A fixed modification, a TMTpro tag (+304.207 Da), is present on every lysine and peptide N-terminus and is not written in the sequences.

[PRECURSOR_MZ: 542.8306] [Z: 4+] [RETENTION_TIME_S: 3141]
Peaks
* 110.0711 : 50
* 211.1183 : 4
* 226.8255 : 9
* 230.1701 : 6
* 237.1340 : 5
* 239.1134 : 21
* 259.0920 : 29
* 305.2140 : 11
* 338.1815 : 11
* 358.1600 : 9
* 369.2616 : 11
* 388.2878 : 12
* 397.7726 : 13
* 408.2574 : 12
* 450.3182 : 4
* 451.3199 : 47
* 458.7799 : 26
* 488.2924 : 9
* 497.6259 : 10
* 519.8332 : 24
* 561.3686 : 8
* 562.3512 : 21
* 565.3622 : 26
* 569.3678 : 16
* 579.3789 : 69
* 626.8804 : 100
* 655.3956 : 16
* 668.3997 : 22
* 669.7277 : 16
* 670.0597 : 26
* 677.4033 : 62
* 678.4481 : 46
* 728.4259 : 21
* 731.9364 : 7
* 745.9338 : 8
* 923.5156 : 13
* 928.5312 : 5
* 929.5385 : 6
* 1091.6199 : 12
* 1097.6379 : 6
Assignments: H immonium (110.0711) | internal TH-28 (211.1183) | internal HV (237.1340) | internal TH (239.1134) | tag ion (305.2140) | internal THV (338.1815) | b1^2+ (369.2616) | b2^2+ (397.7726) | y4^2+ (408.2574) | y1 (451.3199) | y5^2+ (458.7799) | b8^3+ (497.6259) | b4^2+ (519.8332) | y2-18 (561.3686) | y2-17 (562.3512) | b5^2+ (569.3678) | y2 (579.3789) | b6^2+ (626.8804) | b7-18^2+ (668.3997) | b7^2+ (677.4033) | y3 (678.4481) | b8^2+ (745.9338)
Match: KGPFVDTHVQK
Estimated probability: 0.99
Error: -0.1 ppm
Intensity explained: 72%
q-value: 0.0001
Source protein: Small ribosomal subunit protein uS19 (rpsS, Q6MJ18)
Position in protein: 7-17
Taxon: Bdellovibrio bacteriovorus
Observed mass: 2167.293 Da

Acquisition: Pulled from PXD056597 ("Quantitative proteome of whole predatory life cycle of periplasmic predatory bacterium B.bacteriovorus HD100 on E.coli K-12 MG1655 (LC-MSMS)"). organism=Bdellovibrio bacteriovorus HD100. Sample conditions: strain: HD100 and K-12 MG1655; material: cell pellet; genotype: wild type; medium: Ca/HEPES buffer. Digestion of the proteins employed trypsin. Acquisition was done on Orbitrap Fusion Lumos.